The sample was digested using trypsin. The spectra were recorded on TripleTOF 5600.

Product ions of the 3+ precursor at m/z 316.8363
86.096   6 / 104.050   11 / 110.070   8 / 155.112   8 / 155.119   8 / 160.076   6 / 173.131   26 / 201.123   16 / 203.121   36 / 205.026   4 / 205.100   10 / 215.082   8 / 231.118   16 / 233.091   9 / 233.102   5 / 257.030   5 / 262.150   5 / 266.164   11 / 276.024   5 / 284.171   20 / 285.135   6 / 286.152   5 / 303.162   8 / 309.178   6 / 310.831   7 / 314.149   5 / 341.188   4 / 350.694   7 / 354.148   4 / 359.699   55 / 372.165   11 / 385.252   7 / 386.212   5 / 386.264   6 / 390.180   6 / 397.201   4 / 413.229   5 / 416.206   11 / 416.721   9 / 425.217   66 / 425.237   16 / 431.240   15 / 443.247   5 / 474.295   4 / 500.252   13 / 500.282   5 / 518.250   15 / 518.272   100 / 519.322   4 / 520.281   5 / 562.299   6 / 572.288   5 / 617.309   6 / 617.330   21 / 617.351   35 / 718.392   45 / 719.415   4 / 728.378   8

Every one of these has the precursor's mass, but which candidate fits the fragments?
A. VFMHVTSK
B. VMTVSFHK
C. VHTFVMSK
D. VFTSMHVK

Option: B; peptide: VMTVSFHK. The b and y ion matches total 1 for A, 9 for B, 1 for C and 1 for D.

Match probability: 99%
Assignments: 518.272: b5 | 425.217: y7++ | 359.699: y6++ | 718.392: y6 | 203.121: a2 | 617.351: y5 | 173.131: TV-CO internal | 284.171: y2 | 231.118: b2 | 201.123: TV internal | 431.240: b4 | 500.252: b5-H2O | 104.050: imm M | 266.164: y2-H2O | 416.206: y7-H2O++ | 110.070: imm H | 350.694: y6-H2O++ | 310.831: precursor-H2O+++ | 285.135: FH internal | 309.178: y5++ | 314.149: b3-H2O | 413.229: b4-H2O